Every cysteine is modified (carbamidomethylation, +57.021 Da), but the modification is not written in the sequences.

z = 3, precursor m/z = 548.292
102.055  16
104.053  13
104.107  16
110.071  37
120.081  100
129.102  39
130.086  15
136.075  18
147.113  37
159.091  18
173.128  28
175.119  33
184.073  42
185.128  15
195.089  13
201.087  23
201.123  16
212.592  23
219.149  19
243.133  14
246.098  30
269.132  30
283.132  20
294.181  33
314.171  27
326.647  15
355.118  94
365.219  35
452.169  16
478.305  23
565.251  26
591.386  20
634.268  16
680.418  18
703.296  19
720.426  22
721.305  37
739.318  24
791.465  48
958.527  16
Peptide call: HGCPLSSLAELLAFK
How sure: 99%
Modifications: only the fixed ones | Molecular formula: C74H119N19O21S | Theoretical neutral mass: 1641.8549 Da | Share of listed intensity explained: 73% | Bond coverage: 13 of 14 | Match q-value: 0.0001 | Source protein: non-specific serine/threonine protein kinase (vel, Q7RYQ4) | Species: Neurospora crassa | Order not shown by the fragments: H1-G2
Matched peaks: 120.081 is imm(F), 355.118 is b3, 791.465 is y7, 129.102 is y1-H2O, 110.071 is imm(H), 147.113 is y1, 721.305 is b7-H2O, 365.219 is y3, 294.181 is y2, 173.128 is int. LS-CO, 314.171 is int. LAE, 565.251 is b5, 739.318 is b7, 478.305 is y4, 201.087 is int. AE, 720.426 is y6, 591.386 is y5, 283.132 is b5 2+, 102.055 is imm(E), 452.169 is b4, 634.268 is b6-H2O, 201.123 is int. LS, 130.086 is y1-NH3, 326.647 is b6 2+, 185.128 is int. LA, 243.133 is int. EL, 195.089 is b2

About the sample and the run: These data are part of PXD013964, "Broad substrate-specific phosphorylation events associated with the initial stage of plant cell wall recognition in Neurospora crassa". The sample under study is from Neurospora crassa. The peptides come from proteins digested with trypsin. The spectra were recorded on Q Exactive.